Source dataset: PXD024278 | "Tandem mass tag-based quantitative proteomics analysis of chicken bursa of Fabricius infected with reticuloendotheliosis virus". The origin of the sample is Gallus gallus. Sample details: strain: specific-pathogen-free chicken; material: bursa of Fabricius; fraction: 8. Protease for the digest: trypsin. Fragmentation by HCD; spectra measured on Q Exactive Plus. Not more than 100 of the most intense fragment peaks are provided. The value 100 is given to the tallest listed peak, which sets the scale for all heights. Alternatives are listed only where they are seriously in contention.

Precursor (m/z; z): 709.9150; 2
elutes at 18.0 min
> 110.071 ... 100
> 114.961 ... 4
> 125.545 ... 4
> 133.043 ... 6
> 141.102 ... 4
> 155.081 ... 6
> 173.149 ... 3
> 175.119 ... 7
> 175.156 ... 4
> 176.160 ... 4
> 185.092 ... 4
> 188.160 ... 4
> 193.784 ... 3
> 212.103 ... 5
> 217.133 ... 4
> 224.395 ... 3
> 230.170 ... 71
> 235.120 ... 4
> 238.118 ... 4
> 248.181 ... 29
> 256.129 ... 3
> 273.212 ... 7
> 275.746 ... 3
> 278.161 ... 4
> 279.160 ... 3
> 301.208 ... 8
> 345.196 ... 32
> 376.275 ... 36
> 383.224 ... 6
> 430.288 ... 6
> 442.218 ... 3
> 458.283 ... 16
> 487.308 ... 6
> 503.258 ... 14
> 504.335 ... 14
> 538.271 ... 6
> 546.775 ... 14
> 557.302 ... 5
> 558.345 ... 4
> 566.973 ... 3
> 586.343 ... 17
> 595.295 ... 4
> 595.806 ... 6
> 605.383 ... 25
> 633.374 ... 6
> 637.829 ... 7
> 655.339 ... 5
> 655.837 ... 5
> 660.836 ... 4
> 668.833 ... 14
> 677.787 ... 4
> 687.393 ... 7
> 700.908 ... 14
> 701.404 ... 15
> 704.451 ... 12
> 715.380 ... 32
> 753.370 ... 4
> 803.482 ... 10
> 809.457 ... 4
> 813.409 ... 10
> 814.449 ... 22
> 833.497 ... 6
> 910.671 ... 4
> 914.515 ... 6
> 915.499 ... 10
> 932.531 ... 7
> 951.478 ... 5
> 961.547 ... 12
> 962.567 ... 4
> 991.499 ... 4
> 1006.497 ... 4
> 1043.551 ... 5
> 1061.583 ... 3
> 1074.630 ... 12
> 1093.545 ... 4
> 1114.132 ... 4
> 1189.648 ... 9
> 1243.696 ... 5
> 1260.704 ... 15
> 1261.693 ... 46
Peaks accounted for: 230.170 intact tag, 345.196 b1, 376.275 y1, 430.288 a2, 458.283 b2, 487.308 y2-NH3, 504.335 y2, 558.345 a3, 586.343 b3, 605.383 y3, 700.908 prec-H2O++, 701.404 prec-NH3++, 704.451 y4, 715.380 b4, 814.449 b5, 833.497 y5, 915.499 b6, 961.547 y6, 1043.551 b7, 1074.630 y7
Match: (tmt)-DLQEVTQK(tmt)
Reliability: 99%
PTMs: a TMT 6/10/11-plex tag on the N-terminus and a TMT 6/10/11-plex tag on K8 | Chemical formula: C56[13C]8H109N13[15N]2O20 | Calculated mass: 1417.8182 Da | Error: -2.0 ppm | Bonds covered: 7 of 7 | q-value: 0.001 | Species: Gallus gallus